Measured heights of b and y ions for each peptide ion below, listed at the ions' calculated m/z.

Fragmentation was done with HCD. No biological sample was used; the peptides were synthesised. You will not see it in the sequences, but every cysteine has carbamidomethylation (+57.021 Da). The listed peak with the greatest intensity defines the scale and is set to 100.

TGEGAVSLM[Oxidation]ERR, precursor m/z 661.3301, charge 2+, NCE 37
159.076 <52> b2
175.119 <100> y1
288.119 <23> b3
331.220 <54> y2
345.140 <15> b4
404.211 <2> y6++
416.178 <32> b5
453.745 <5> y7++
460.263 <8> y3
515.246 <15> b6
517.774 <14> y9++
582.296 <2> y10++
602.278 <2> b7
610.806 <5> y11++
807.414 <6> y6
1034.541 <1> y9
1147.541 <2> b11

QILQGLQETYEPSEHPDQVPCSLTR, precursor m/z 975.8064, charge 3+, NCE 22
175.119 <8> y1
242.150 <77> b2
355.234 <43> b3
483.293 <25> b4
540.314 <17> b5
586.790 <4> y10++
653.398 <20> b6
655.320 <7> y11++
733.366 <20> y6
763.357 <4> y13++
811.883 <85> y14++
876.404 <34> y15++
910.499 <18> b8
957.936 <45> y16++
960.493 <10> y8
1008.460 <62> y17++
1072.981 <47> y18++
1137.011 <70> y19++
1172.573 <22> y10
1193.553 <20> y20++
1222.063 <100> y21++
1286.093 <43> y22++
1303.653 <8> b11
1309.632 <6> y11
1342.635 <53> y23++

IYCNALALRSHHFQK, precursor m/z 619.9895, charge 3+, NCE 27
147.113 <4> y1
275.171 <1> y2
277.155 <11> b2
422.240 <2> y3
437.185 <2> b3
559.299 <2> y4
562.310 <2> y9++
618.852 <7> y10++
654.370 <5> y11++
711.392 <17> y12++
718.864 <4> b12++
783.390 <4> y6
791.407 <100> y13++
792.399 <23> b13++
872.939 <54> y14++

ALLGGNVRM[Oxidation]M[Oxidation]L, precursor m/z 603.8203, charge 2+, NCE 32
132.102 <1> y1
185.128 <68> b2
279.137 <4> y2
298.213 <6> b3
355.234 <2> b4
426.173 <3> y3
426.707 <2> y7++
455.218 <3> y8++
511.760 <15> y9++
568.302 <1> y10++
582.274 <15> y4
681.342 <9> y5
795.385 <7> y6
852.407 <22> y7
909.428 <100> y8
928.503 <1> b9
1022.512 <41> y9

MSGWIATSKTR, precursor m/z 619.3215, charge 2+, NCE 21
175.119 <32> y1
276.167 <12> y2
462.181 <50> b4
481.775 <15> y8++
491.294 <20> y4
510.285 <56> y9++
553.801 <41> y10++
575.265 <22> b5
592.341 <29> y5
663.378 <100> y6
776.462 <70> y7
1019.563 <15> y9

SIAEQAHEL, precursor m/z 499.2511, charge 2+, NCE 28
201.123 <34> b2
272.160 <7> b3
299.153 <1> y5++
363.674 <1> y6++
398.203 <14> y3
399.193 <3> y7++
401.203 <1> b4
455.735 <1> y8++
469.241 <9> y4
597.299 <11> y5
726.342 <15> y6
797.379 <100> y7
910.463 <1> y8

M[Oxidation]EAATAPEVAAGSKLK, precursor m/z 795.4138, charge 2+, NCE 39
147.113 <31> y1
260.197 <12> y2
277.085 <100> b2
348.122 <88> b3
475.324 <12> y4
532.345 <30> y5
603.382 <17> y6
674.420 <23> y7
773.488 <13> y8
999.583 <68> y10
1070.620 <13> y11
1171.668 <13> y12

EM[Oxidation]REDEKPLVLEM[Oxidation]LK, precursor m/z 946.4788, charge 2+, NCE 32
147.113 <37> y1
260.197 <25> y2
407.232 <100> y3
536.275 <47> y4
649.359 <84> y5
677.256 <72> b5
678.845 <24> b11++
743.366 <29> b12++
806.299 <31> b6
816.884 <35> b13++
881.958 <30> y14++
934.393 <56> b7
958.564 <60> y8
1144.530 <18> b9
1215.702 <38> y10
1243.599 <37> b10
1356.683 <33> b11

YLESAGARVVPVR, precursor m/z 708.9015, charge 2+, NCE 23
175.119 <82> y1
277.155 <13> b2
371.240 <26> y3
506.307 <100> y10++
848.426 <8> b8
1046.563 <23> b10
1242.684 <49> b12

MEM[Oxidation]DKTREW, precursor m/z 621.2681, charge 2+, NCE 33
205.097 <18> y1
261.090 <74> b2
490.241 <27> y3
491.227 <100> y7++
523.153 <18> b4
555.748 <81> y8++
591.289 <94> y4
719.383 <77> y5
834.410 <92> y6
981.446 <61> y7
1110.488 <30> y8